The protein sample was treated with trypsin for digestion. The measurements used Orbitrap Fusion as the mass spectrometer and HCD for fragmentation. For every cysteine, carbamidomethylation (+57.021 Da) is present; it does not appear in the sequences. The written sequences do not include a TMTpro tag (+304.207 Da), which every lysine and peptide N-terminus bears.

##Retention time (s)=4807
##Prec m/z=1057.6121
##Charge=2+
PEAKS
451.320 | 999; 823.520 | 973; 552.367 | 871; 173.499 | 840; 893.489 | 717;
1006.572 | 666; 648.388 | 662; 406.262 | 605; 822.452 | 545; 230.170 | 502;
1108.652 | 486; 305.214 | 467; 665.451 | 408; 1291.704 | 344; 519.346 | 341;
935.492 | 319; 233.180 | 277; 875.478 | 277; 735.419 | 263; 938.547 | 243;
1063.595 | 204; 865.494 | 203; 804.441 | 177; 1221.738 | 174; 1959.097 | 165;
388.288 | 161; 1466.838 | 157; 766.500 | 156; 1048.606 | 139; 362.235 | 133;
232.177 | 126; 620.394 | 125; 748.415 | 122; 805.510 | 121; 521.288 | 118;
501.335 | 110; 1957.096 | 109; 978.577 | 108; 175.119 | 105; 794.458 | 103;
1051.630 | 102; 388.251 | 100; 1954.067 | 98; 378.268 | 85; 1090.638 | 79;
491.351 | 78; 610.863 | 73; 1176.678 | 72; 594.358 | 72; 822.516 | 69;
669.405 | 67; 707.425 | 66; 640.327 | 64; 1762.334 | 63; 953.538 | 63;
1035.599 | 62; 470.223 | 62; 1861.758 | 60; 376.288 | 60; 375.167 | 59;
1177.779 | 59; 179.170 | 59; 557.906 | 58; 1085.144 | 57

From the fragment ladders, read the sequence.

The precursor at m/z 1057.6121 with charge 2+ has a neutral mass of 2113.210 Da.

y series, read from the C-terminus, starting from water plus a proton (19.018):
y1 451.320: +432.302 = K(+304.21)
y2 552.367: +101.047 = T
y3 665.451: +113.084 = L/I
y4 766.500: +101.049 = T
y5 823.520: +57.020 = G
y6 938.547: +115.027 = D
y7 1051.630: +113.083 = L/I
y8 1108.652: +57.022 = G
y9 1221.738: +113.086 = L/I
y 1466.838: +245.100 = possibly M + N (order not shown)
Interval from the last y ion to the full peptide (MH+): 647.38 = a gap, not read here

b series (read from the N-terminus; start 1.007, a proton):
b1 406.262: +405.255 = T with the terminal +304.21
b2 519.346: +113.084 = L/I
b3 648.388: +129.042 = E
b4 735.419: +87.031 = S
b5 822.452: +87.033 = S
b6 893.489: +71.037 = A
b7 1006.572: +113.083 = L/I
b8 1063.595: +57.023 = G
b9 1176.678: +113.083 = L/I
b10 1291.704: +115.026 = D

The matched peptide reads TLESSAIGLDGTLTK and has a calculated mass of 2113.213 Da. Telling L from I takes more than these masses.

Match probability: 99%
Peak labels:
y1: 451.32
y2: 552.37
y3: 665.45
y4: 766.50
y5: 823.52
y6: 938.55
y7: 1051.63
y8: 1108.65
y9: 1221.74
y12: 1466.84
b1: 406.26
b2: 519.35
b3: 648.39
b4: 735.42
b5: 822.45
b6: 893.49
b7: 1006.57
b8: 1063.60
b9: 1176.68
b10: 1291.70
y5-H2O: 805.51
y8-H2O: 1090.64
b2-H2O: 501.34
b5-H2O: 804.44
b6-H2O: 875.48
a1: 378.27
a2: 491.35
a3: 620.39
a4: 707.43
a5: 794.46
a6: 865.49
a7: 978.58
a8: 1035.60
parent-H2O(2+): 1048.61
cleaved tag: 305.21